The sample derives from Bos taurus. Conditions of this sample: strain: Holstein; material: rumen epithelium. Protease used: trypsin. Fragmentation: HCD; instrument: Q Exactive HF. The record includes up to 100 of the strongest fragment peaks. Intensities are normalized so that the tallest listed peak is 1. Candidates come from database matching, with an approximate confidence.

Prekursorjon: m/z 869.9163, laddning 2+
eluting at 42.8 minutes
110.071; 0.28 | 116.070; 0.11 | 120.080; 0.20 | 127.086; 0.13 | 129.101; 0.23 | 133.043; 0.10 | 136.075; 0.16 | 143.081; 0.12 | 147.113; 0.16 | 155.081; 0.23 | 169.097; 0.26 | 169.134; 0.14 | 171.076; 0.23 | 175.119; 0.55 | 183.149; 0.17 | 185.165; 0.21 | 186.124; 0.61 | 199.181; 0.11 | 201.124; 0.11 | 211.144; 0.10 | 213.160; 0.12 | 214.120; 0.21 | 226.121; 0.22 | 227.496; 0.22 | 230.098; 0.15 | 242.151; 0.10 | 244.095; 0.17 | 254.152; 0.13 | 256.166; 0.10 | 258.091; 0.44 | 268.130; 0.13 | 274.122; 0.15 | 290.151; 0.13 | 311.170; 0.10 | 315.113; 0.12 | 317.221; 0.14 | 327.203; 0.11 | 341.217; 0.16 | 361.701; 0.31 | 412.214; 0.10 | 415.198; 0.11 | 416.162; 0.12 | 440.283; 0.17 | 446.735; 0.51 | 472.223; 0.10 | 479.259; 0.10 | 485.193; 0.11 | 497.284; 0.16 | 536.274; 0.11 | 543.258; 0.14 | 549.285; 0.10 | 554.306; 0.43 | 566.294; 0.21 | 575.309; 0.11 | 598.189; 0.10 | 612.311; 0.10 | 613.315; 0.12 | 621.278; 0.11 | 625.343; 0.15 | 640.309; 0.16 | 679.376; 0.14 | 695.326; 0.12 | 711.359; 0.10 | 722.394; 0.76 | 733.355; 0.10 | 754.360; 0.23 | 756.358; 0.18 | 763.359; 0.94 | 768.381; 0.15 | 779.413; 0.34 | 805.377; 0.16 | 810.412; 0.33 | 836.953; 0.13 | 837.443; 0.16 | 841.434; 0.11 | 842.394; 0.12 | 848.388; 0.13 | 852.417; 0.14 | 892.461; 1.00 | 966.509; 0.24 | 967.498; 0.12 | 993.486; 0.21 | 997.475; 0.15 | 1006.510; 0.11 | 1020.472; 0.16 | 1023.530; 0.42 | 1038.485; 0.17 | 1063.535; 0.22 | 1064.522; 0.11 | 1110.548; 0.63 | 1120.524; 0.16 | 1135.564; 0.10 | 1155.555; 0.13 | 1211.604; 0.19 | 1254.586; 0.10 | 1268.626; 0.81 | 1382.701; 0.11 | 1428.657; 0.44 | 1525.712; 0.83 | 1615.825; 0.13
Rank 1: NVPC(+57.02)GTSGGVMIYIDR - almost certain
Chemical formula: C73H119N21O24S2
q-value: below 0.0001
Protein's organism: Bos taurus
Neutral mass: 1737.818 Da
Fragment ions: 892.461: y7-NH3 | 763.359: y14 2+ | 1525.712: y14 | 1268.626: y12 | 1110.548: y10 | 186.124: a2 | 175.119: y1 | 1428.657: y13 | 1023.530: y9 | 810.412: y6 | 966.509: y8 | 754.360: y14-H2O 2+ | 214.120: b2 | 566.294: y4 | 1211.604: y11 | 136.075: Imm-Y | 679.376: y5 | 290.151: y2 | 315.113: internal PC(+57.02)G | 416.162: internal PC(+57.02)GT | 1006.510: y9-NH3 | 311.170: b3 | 133.043: Imm-C(cam)